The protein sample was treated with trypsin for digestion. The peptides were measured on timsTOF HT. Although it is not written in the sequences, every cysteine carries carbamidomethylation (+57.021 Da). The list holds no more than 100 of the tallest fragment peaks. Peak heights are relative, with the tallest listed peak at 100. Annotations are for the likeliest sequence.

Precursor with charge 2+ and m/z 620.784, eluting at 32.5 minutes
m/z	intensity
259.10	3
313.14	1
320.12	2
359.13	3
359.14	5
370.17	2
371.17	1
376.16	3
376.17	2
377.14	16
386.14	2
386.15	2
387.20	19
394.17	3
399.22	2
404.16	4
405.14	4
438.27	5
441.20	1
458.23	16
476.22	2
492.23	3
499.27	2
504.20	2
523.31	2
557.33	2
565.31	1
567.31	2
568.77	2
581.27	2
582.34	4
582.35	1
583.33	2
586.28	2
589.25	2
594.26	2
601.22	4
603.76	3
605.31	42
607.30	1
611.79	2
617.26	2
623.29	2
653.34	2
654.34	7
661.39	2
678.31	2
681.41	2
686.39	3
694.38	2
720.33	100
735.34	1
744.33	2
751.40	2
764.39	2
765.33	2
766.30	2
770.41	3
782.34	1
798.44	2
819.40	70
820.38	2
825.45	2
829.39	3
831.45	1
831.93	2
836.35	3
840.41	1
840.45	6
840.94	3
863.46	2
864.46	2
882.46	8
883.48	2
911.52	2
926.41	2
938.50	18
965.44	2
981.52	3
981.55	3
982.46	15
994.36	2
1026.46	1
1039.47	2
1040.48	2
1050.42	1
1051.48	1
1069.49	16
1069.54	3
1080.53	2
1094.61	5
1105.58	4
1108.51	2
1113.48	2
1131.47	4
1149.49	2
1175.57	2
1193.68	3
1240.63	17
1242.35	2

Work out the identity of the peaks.
- 720.33: y6
- 819.40: y7
- 605.31: y5
- 387.20: y3
- 1069.49: y9
- 458.23: y4
- 982.46: y8
- 404.16: b4-H2O
- 405.14: b4-NH3
- 836.35: b8-H2O
- 259.10: b3
- 370.17: y3-NH3
- 766.30: b7-NH3
- 965.44: y8-NH3
- 504.20: b5-NH3
- 765.33: b7-H2O
- 1051.48: y9-H2O
- 441.20: y4-NH3

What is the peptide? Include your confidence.
GNSYVDFAPDR (99%)

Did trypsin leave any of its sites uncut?
None.

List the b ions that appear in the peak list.
b3.

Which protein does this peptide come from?
Aconitate hydratase A (D1632_00970, A0A3M7LEP3), residues 53 to 63; number of other genes with the same peptide: 1.

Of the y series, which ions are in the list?
y3, y4, y5, y6, y7, y8 and y9.